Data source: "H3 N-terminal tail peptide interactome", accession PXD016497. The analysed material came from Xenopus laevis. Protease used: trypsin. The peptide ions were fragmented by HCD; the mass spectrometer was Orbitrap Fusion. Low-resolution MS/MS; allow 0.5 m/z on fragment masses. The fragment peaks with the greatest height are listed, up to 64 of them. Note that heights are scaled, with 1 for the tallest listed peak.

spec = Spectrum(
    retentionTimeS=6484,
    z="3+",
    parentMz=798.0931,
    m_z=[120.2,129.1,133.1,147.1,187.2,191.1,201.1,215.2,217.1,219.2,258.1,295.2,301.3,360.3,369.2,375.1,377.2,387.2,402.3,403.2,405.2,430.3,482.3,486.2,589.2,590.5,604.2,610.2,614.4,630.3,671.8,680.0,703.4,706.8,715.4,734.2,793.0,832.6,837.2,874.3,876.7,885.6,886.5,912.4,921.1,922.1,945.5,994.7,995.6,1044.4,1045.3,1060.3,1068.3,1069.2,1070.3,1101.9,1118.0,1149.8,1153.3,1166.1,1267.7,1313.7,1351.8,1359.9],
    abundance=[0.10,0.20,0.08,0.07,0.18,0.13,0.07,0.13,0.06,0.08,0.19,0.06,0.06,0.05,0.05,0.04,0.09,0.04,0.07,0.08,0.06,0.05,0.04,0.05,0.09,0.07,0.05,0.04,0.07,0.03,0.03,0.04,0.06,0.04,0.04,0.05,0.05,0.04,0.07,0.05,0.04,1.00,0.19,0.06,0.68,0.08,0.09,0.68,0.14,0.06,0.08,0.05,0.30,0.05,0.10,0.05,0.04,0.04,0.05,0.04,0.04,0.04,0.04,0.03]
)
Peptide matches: {"SGLFFAPSLIQSVASQIEDARR": "90%"}
Mods: none; Monoisotopic mass: 2391.2547 Da; Precursor error: +1.2 ppm; Bond coverage: 8 of 21; Precursor neutral mass: 2391.257 Da; Stretches of unproven order: G2-L3, S8-V13, A14-D19, A20-R22
Peaks accounted for:
402.3	y3
1045.3	y9
837.2	y15 2+
885.6	y16 2+
921.1	y17 2+
994.7	y18 2+
1068.3	y19 2+
1153.3	y21 2+
258.1	b3
405.2	b4
387.2	b4-H2O
377.2	a4
120.2	Imm-F